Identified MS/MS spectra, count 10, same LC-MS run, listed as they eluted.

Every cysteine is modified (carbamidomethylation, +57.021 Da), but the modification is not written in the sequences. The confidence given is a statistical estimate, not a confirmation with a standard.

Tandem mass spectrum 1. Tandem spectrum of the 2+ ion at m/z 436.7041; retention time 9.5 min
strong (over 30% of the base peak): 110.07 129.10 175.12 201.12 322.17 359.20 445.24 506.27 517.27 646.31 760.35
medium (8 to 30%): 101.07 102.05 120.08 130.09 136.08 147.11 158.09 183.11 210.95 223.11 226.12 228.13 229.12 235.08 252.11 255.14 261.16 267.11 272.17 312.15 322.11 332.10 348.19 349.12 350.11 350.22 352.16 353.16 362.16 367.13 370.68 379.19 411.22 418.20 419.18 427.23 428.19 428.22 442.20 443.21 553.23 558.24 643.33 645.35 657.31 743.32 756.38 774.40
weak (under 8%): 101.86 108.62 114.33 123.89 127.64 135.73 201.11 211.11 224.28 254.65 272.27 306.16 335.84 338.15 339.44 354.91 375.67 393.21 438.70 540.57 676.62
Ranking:
- DNHFSPR	99%
PTMs: none; Precursor mass error: -0.0 ppm; Bond coverage: 6 of 6; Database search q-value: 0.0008; Source protein: Alpha-1,4 glucan phosphorylase (LOC116296092, A0A6P8HU41); Measured neutral mass: 871.394 Da; Residues the ladder does not order: none
Labelled peaks: 175.12 y1+ | 272.17 y2+ | 359.20 y3+ | 506.27 y4+ | 643.33 y5+ | 322.17 y5++ | 379.19 y6++ | 367.13 b3+ | 158.09 y1-NH3+ | 255.14 y2-NH3+ | 370.68 y6-NH3++ | 349.12 b3-H2O+ | 350.11 b3-NH3+ | 428.19 precursor-NH3++ | 110.07 imm(H) | 120.08 imm(F)

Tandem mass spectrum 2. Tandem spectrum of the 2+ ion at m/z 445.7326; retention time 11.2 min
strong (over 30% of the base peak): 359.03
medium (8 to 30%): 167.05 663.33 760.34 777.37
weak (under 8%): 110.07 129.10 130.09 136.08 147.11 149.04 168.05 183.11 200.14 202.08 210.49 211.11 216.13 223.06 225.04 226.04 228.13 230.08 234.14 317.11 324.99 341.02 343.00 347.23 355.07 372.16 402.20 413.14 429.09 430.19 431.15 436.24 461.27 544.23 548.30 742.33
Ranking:
- VQDSVAGSK	99%
PTMs: none; Precursor mass error: +0.2 ppm; Bond coverage: 5 of 8; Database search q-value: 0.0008; Source protein: Transcription factor HES-1-like (LOC116299045, A0A6P8IDI8); Measured neutral mass: 889.451 Da; Residues the ladder does not order: V1-Q2, V5-G7
Labelled peaks: 147.11 y1+ | 234.14 y2+ | 461.27 y5+ | 548.30 y6+ | 663.33 y7+ | 228.13 b2+ | 430.19 b4+ | 129.10 y1-H2O+ | 130.09 y1-NH3+ | 216.13 y2-H2O+ | 211.11 b2-NH3+ | 200.14 a2+ | 402.20 a4+

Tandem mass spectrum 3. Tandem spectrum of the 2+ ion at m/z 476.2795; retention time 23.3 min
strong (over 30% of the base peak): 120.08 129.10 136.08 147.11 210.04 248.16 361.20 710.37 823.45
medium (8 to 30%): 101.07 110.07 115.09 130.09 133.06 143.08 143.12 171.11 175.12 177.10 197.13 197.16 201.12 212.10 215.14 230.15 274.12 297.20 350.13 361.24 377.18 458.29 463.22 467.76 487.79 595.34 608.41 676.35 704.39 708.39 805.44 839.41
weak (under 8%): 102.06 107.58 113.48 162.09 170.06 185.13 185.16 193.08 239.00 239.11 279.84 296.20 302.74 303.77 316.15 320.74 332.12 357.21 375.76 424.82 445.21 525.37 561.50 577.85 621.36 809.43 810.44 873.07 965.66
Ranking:
- KLDSFITK	99%
PTMs: none; Precursor mass error: +0.8 ppm; Bond coverage: 6 of 7; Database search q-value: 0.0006; Source protein: Protocadherin-like protein (LOC116305383, A0A6P8IZC5); Measured neutral mass: 950.544 Da; Residues the ladder does not order: S4-F5
Labelled peaks: 147.11 y1+ | 248.16 y2+ | 361.24 y3+ | 595.34 y5+ | 710.37 y6+ | 823.45 y7+ | 357.21 b3+ | 704.39 b6+ | 805.44 b7+ | 129.10 y1-H2O+ | 130.09 y1-NH3+ | 230.15 y2-H2O+ | 467.76 precursor-NH3++ | 316.15 LDS internal | 332.12 DSF-H2O internal | 350.13 DSF internal | 463.22 LDSF internal | 120.08 imm(F)

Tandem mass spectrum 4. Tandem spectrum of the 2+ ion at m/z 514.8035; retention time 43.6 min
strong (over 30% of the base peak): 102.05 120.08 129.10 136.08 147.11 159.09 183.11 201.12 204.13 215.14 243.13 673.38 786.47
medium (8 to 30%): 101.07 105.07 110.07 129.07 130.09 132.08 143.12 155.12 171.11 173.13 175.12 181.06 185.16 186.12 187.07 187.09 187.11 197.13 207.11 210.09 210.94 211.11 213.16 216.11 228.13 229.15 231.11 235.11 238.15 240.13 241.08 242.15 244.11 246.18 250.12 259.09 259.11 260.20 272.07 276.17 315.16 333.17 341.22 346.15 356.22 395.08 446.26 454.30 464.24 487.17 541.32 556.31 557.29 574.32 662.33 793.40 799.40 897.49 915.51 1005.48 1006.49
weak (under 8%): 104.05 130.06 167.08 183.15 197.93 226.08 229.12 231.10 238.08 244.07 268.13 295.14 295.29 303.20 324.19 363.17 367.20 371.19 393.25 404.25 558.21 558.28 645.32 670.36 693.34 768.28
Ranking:
- LELVQLEGK	99%
PTMs: none; Precursor mass error: +1.1 ppm; Bond coverage: 8 of 8; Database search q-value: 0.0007; Source protein: Glyoxalase domain-containing protein 4-like (LOC116293620, A0A6P8HPE6); Measured neutral mass: 1027.592 Da; Residues the ladder does not order: none
Labelled peaks: 147.11 y1+ | 204.13 y2+ | 333.17 y3+ | 446.26 y4+ | 574.32 y5+ | 673.38 y6+ | 786.47 y7+ | 915.51 y8+ | 243.13 b2+ | 356.22 b3+ | 129.10 y1-H2O+ | 130.09 y1-NH3+ | 186.12 y2-H2O+ | 187.11 y2-NH3+ | 315.16 y3-H2O+ | 556.31 y5-H2O+ | 557.29 y5-NH3+ | 897.49 y8-H2O+ | 215.14 a2+ | 341.22 LVQ internal | 371.19 QLE internal | 454.30 LVQL internal | 101.07 imm(Q) | 102.05 imm(E)

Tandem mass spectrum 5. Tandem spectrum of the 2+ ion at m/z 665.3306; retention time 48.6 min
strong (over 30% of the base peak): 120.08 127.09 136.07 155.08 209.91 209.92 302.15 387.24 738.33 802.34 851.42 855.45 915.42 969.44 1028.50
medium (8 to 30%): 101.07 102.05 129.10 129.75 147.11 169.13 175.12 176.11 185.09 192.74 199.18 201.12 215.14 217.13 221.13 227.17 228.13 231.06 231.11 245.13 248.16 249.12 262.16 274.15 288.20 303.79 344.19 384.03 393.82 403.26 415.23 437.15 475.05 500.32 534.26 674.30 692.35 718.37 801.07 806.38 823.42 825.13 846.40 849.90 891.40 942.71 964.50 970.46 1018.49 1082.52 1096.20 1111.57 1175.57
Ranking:
- GPFLLEM(ox)STYR	99%
PTMs: oxidation on M7; Precursor mass error: +2.4 ppm; Bond coverage: 5 of 10; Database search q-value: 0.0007; Source protein: Pyruvate dehydrogenase E1 component subunit alpha (LOC116294308, A0A6P8HRK4); Measured neutral mass: 1328.647 Da; Residues the ladder does not order: G1-P2, E6-Y10
Labelled peaks: 175.12 y1+ | 802.34 y6+ | 915.42 y7+ | 1028.50 y8+ | 1175.57 y9+ | 155.08 b2+ | 302.15 b3+ | 415.23 b4+ | 738.33 y6-CH4SO+ | 851.42 y7-CH4SO+ | 964.50 y8-CH4SO+ | 1111.57 y9-CH4SO+ | 127.09 a2+ | 274.15 a3+ | 387.24 a4+ | 102.05 imm(E) | 120.08 imm(F) | 136.07 imm(Y)

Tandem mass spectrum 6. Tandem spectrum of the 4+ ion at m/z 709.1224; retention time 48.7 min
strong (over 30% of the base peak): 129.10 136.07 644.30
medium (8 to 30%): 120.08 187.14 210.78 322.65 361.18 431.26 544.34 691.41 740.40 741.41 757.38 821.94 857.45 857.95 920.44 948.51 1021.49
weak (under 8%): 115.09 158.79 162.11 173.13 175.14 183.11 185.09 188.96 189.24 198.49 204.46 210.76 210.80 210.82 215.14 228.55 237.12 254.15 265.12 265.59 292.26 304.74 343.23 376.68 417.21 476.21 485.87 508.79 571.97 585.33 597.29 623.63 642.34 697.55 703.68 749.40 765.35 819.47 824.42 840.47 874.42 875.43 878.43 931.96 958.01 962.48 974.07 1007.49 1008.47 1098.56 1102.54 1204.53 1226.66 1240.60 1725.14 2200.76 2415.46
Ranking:
- TIKPDSVVEEKPGVYAVTYLPADEGR	99%
PTMs: none; Precursor mass error: +2.1 ppm; Bond coverage: 16 of 25; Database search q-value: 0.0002; Source protein: Filamin-A-like (LOC116305872, A0A6P8IWE9); Measured neutral mass: 2832.460 Da; Residues the ladder does not order: T1-I2, P4-S6, P12-V14, P21-A22, E24-R26
Labelled peaks: 361.18 y3+ | 476.21 y4+ | 644.30 y6+ | 322.65 y6++ | 757.38 y7+ | 920.44 y8+ | 1021.49 y9+ | 215.14 b2+ | 343.23 b3+ | 642.34 b6+ | 741.41 b7+ | 840.47 b8+ | 1098.56 b10+ | 1226.66 b11+ | 740.40 b14++ | 821.94 b15++ | 857.45 b16++ | 571.97 b16+++ | 265.12 y5-H2O++ | 1102.54 y10-H2O+ | 948.51 b18-H2O++ | 187.14 a2+ | 254.15 PGV internal | 417.21 PGVY internal | 136.07 imm(Y) | 857.95 b16++ isotope

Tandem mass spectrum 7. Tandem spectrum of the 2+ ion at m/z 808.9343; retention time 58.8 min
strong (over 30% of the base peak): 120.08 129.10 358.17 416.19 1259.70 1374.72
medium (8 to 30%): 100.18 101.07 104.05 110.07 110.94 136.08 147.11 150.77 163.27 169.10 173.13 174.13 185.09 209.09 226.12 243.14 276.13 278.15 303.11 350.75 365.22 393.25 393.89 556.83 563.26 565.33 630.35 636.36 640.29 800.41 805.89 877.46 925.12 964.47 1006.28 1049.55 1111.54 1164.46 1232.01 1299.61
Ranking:
- NKDPINEAVASIFAK	99%
PTMs: none; Precursor mass error: -1.8 ppm; Bond coverage: 7 of 14; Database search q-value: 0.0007; Source protein: Myosin heavy chain, striated muscle-like isoform X1 (LOC116299520, A0A6P8IE54); Measured neutral mass: 1615.854 Da; Residues the ladder does not order: N1-K2, P4-I5, N6-V9, S11-I12, F13-A14
Labelled peaks: 147.11 y1+ | 365.22 y3+ | 565.33 y5+ | 636.36 y6+ | 1049.55 y10+ | 1259.70 y12+ | 630.35 y12++ | 1374.72 y13+ | 243.14 b2+ | 358.17 b3+ | 129.10 y1-H2O+ | 226.12 b2-NH3+ | 964.47 b9-NH3+ | 800.41 precursor-NH3++ | 120.08 imm(F)

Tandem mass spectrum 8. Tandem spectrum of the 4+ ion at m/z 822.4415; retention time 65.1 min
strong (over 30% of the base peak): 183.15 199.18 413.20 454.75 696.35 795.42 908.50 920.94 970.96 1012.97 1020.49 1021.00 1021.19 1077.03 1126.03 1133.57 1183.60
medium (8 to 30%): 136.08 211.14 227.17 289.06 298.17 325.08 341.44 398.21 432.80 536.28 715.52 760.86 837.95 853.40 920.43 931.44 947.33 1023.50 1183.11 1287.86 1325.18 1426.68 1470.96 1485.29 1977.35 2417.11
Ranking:
- LIPLSDPSVVILVTNSNVHHQLTGSEYPTR	90%
PTMs: none; Precursor mass error: +0.4 ppm; Bond coverage: 9 of 29; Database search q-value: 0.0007; Source protein: Galactokinase-like (LOC116295069, A0A6P8I183); Measured neutral mass: 3285.737 Da; Residues the ladder does not order: P3-V9, N15-Q21, L22-E26, Y27-R30
Labelled peaks: 536.28 y4+ | 1023.50 y9+ | 920.43 y16++ | 970.96 y17++ | 1020.49 y18++ | 1077.03 y19++ | 1133.57 y20++ | 1183.11 y21++ | 227.17 b2+ | 199.18 a2+ | 298.17 PLS internal | 413.20 PLSD internal | 136.08 imm(Y) | 920.94 y16++ isotope | 1021.00 y18++ isotope

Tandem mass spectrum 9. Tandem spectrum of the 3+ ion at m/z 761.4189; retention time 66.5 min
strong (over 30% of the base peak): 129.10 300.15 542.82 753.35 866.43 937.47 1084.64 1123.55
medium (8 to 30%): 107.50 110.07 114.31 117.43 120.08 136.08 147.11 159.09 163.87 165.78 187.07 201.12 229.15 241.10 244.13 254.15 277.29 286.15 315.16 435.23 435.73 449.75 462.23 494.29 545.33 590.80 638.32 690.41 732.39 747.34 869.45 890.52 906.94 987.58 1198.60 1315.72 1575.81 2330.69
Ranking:
- DKVEFIHVTEPPSLPVFSLK	90%
PTMs: none; Precursor mass error: -0.4 ppm; Bond coverage: 9 of 19; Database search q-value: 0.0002; Source protein: Uncharacterized protein LOC116290039 (LOC116290039, A0A6P8H8X8); Measured neutral mass: 2281.235 Da; Residues the ladder does not order: D1-K2, V3-I6, V8-E10, S13-L14, P15-V16, F17-L19
Labelled peaks: 147.11 y1+ | 494.29 y4+ | 690.41 y6+ | 890.52 y8+ | 987.58 y9+ | 1084.64 y10+ | 542.82 y10++ | 244.13 b2+ | 732.39 b6+ | 869.45 b7+ | 435.23 b7++ | 1198.60 b10+ | 129.10 y1-H2O+ | 590.80 b10-H2O++ | 1575.81 b14-NH3+ | 110.07 imm(H) | 120.08 imm(F)

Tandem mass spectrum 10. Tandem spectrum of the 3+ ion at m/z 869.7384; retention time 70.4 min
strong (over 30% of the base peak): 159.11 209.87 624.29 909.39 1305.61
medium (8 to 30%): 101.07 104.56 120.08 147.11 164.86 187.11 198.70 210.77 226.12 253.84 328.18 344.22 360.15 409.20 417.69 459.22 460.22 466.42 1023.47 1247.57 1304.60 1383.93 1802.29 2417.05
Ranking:
- SVGNPFDVMVEQGPQIDQEQFDK	90%
PTMs: none; Precursor mass error: -1.0 ppm; Bond coverage: 6 of 22; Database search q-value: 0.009; Source protein: Retinal dehydrogenase 1-like (LOC116308659, A0A6P8J5M4); Measured neutral mass: 2606.193 Da; Residues the ladder does not order: S1-V2, G3-Q12, P14-I16, D17-Q20, F21-D22
Labelled peaks: 147.11 y1+ | 409.20 y3+ | 909.39 y7+ | 1247.57 y10+ | 624.29 y10++ | 1304.60 y11+ | 187.11 b2+ | 226.12 b3-H2O+ | 159.11 a2+ | 360.15 PFD internal | 459.22 PFDV internal | 101.07 imm(Q) | 120.08 imm(F) | 1305.61 y11+ isotope

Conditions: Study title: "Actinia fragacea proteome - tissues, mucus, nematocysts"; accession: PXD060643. The biological source of the sample is Actinia fragacea. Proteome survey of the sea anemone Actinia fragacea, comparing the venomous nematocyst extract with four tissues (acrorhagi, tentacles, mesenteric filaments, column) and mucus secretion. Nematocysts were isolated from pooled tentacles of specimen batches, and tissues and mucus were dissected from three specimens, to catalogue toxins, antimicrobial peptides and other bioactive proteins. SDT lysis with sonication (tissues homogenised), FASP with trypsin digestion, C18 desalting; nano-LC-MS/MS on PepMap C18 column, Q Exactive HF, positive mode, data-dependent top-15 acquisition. Sample conditions: extract: SDT buffer protein extract, trypsin digest. Proteins were subjected to digestion with trypsin. Acquired on Q Exactive HF.